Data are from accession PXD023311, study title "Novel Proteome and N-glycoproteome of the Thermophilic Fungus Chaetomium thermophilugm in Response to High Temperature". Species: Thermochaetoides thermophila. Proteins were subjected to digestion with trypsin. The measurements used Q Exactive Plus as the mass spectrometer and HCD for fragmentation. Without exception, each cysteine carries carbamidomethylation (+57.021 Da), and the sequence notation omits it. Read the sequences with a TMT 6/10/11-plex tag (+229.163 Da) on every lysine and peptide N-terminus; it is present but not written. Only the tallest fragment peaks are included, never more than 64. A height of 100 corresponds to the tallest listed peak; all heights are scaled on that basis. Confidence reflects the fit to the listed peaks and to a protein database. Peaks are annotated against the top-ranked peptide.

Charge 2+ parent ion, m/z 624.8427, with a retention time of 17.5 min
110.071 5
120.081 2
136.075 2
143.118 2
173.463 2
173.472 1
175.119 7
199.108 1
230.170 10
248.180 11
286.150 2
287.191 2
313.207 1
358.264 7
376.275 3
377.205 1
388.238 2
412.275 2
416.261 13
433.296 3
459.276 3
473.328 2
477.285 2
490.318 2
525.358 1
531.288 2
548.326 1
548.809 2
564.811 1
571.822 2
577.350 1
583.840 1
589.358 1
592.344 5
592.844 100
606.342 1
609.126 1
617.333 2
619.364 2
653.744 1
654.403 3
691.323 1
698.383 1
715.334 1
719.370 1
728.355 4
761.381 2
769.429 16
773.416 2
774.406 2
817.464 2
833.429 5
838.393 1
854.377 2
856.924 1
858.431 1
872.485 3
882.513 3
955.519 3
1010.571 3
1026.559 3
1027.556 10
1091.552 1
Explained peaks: y1 +R 175.12, y3 +LQ 416.26, y4 +D 531.29, y6 +IE 773.42, y7 +V 872.49, b1 +M[+15.9949] 377.21, b3 +VI 589.36, b5 +ED 833.43, y2-NH3 286.15, b2-CH4SO 412.28, b3-CH4SO 525.36, b4-CH4SO 654.40, b5-CH4SO 769.43, b6-CH4SO 882.51, b7-CH4SO 1010.57, parent-CH4SO^2 592.84, cleaved tag 230.17
Possible peptides: {"M[+15.9949]VIEDLQR": "very likely, 90%"}
Elemental formula: C50[13C]4H94N13[15N]O17S; Theoretical neutral mass: 1247.6747 Da; Precursor mass error: -3.1 ppm; Protein match: Argininosuccinate synthase (CTHT_0016030, G0S254); Species: Chaetomium thermophilum; Order not shown by the fragments: L6-Q7